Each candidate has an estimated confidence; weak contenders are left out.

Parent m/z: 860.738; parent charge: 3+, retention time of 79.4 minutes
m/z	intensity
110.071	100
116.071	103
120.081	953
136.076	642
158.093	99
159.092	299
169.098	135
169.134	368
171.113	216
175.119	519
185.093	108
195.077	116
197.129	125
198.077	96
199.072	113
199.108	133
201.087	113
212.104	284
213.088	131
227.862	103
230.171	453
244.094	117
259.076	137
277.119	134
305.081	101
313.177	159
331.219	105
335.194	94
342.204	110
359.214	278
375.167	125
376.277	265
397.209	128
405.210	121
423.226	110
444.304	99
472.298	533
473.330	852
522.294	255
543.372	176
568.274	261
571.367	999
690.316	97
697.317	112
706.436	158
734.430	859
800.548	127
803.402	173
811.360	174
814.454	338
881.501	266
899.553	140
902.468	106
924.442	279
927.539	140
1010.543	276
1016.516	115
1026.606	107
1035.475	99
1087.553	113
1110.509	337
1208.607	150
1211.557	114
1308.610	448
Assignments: 175.119 -> y1 +R, 405.210 -> y3 +TE, 568.274 -> y4 +Y, 697.317 -> y5 +E, 811.360 -> y6 +N, 924.442 -> y7 +L, 1110.509 -> y9 +GE, 1211.557 -> y10 +T, 1308.610 -> y11 +P, 359.214 -> b1 +[TMT6plex]-E, 472.298 -> b2 +L, 571.367 -> b3 +V, 734.430 -> b4 +Y, 881.501 -> b5 +F, 1010.543 -> b6 +E, 158.093 -> y1-17, 1035.475 -> y8-18, 1208.607 -> b8-64, 331.219 -> a1, 444.304 -> a2, 543.372 -> a3, 706.436 -> a4, 171.113 -> PT-28 internal, 185.093 -> DP-28 internal, 199.108 -> PT internal, 213.088 -> DP internal, 244.094 -> NE internal, 277.119 -> FE internal, 120.081 -> imm. F, 136.076 -> imm. Y, 230.171 -> intact tag
Assignment: [TMT6plex]-ELVYFEM[Oxidation]DPTGELNEYTER
Estimated confidence: 99%
Alternatives: none in contention
Chemical formula: C111[13C]4H171N24[15N]O40S; Monoisotopic mass: 2579.1940 Da; Share of listed intensity explained: 62%; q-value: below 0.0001; Residues the ladder does not order: M7-D8, G11-E12, T17-E18

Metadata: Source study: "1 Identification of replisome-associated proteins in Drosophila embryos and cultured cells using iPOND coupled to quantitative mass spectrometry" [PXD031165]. The sample material stems from Drosophila melanogaster. iPOND (isolation of proteins on nascent DNA) coupled to TMT quantitative proteomics was used to identify replication fork-associated proteins in post-MZT Drosophila embryos and cultured S2 cells. EdU pulse-labelled samples were compared with thymidine chase controls across biological replicates multiplexed in one TMT experiment per system. The sample: extract: iPOND streptavidin pull-down of EdU-labelled nascent chromatin; multiplexed conditions: EdU pulse and thymidine chase replicates. Peptides were produced with trypsin as the protease. Fragmented using HCD.